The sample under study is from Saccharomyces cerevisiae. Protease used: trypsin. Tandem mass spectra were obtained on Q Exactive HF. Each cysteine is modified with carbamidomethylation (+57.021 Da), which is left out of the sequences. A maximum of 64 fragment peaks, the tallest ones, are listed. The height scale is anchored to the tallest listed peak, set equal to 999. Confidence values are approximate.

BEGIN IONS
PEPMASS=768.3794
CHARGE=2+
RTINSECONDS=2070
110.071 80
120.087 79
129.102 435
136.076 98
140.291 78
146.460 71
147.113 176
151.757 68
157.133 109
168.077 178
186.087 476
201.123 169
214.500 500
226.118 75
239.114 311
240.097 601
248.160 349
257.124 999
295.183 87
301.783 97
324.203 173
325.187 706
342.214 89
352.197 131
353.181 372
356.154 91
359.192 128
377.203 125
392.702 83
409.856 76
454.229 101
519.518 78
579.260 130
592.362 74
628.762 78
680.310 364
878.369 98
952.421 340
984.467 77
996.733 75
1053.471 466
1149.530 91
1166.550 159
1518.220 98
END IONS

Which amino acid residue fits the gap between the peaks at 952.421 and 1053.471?
Peak-to-peak difference 101.050; matches threonine (T), residue mass 101.048.

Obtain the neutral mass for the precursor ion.
In daltons, 1534.744, from (m/z − 1.00728) × 2.

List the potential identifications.
QGAILTGQSTSDETK
Certainty: 99%

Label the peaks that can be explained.
129.102 = y(1)-H2O, 147.113 = y(1), 168.077 = b(2)-H2O, 186.087 = b(2), 239.114 = b(3)-H2O, 240.097 = b(3)-NH3, 248.160 = y(2), 257.124 = b(3), 352.197 = b(4)-H2O, 353.181 = b(4)-NH3, 359.192 = y(3)-H2O, 377.203 = y(3), 579.260 = y(5), 680.310 = y(6), 878.369 = y(8)-NH3, 952.421 = y(9), 1053.471 = y(10), 1149.530 = y(11)-NH3, 1166.550 = y(11)

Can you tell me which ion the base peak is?
The peak at m/z 257.124 comes from b(3), that is, the first 3 residues (QGA), charge 1+.

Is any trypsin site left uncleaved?
The peptide contains none.

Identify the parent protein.
Ribosome-associated molecular chaperone SSB2 (SSB2, P40150), residues 379 to 393 (other genes whose proteins hold it: 1).